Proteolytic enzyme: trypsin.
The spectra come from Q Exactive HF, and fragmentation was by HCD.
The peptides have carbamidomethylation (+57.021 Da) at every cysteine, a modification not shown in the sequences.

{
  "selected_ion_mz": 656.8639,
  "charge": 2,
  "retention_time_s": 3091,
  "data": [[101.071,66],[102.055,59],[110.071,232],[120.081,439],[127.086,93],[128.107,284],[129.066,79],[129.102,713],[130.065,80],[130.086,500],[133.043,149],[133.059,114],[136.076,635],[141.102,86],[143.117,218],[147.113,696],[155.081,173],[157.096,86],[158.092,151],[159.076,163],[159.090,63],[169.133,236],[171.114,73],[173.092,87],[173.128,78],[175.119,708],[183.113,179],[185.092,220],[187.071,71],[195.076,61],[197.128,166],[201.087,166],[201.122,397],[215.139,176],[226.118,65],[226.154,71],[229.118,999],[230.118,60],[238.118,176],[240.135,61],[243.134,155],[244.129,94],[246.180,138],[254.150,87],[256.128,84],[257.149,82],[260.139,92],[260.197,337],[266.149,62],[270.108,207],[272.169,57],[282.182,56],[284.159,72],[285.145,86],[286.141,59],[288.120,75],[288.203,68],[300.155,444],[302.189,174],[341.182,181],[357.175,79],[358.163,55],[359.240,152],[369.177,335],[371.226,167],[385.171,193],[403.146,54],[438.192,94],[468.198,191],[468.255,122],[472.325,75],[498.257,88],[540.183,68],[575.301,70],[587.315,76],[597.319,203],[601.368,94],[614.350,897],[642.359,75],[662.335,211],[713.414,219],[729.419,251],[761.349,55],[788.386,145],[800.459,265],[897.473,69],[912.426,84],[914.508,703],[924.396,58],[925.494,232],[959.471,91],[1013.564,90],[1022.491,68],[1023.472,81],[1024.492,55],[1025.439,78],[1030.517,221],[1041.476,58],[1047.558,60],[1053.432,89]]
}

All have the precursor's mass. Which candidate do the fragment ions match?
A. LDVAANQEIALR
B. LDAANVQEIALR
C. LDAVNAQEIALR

C fits best. Ion types: b and y; matched: 8 for A, 9 for B and 11 for C.

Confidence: high
What each peak is: 101.071 is Q immonium; 102.055 is E immonium; 158.092 is y1-NH3; 175.119 is y1; 201.122 is a2; 229.118 is b2; 286.141 is DAV internal; 288.203 is y2; 300.155 is b3; 359.240 is y3; 472.325 is y4; 601.368 is y5; 729.419 is y6; 800.459 is y7; 897.473 is y8-NH3; 914.508 is y8; 1013.564 is y9